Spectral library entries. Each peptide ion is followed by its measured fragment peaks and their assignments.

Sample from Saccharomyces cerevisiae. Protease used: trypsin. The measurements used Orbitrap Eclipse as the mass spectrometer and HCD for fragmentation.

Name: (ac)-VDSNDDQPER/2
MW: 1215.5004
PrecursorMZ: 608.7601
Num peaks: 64
114.092 43 a1
120.081 5
126.091 17
142.087 19 b1
145.061 10
156.949 10
162.087 6
173.092 5
175.072 12 int. DS-CO
175.119 38 y1
181.560 14
181.570 37
202.083 6 int. SN
203.067 8 int. DS
230.078 8 int. ND
251.151 10
257.114 21 b2
273.121 6
294.953 9
299.099 7
317.533 6
330.143 6
366.143 6
383.168 5
384.188 8 y3-NH3
389.011 5
401.184 9
401.215 100 y3
432.137 11 int. DSND
478.652 6
502.243 18
512.248 10 y4-NH3
529.275 42 y4
530.136 6
551.771 5
552.271 9
562.242 7
580.748 6
587.314 6
591.326 11
599.813 5
644.302 33 y5
653.251 6
669.247 21
709.310 11
752.321 11
759.328 41 y6
816.314 25
837.368 6
856.345 7 y7-NH3
862.363 8
873.372 37 y7
880.372 17
887.348 7
943.379 6 y8-NH3
944.374 20
948.467 6
950.347 15
960.402 29 y8
965.472 12
970.395 6
1057.421 13 y9-H2O
1058.408 23 y9-NH3
1075.432 42 y9
Confidence: near certain, 99%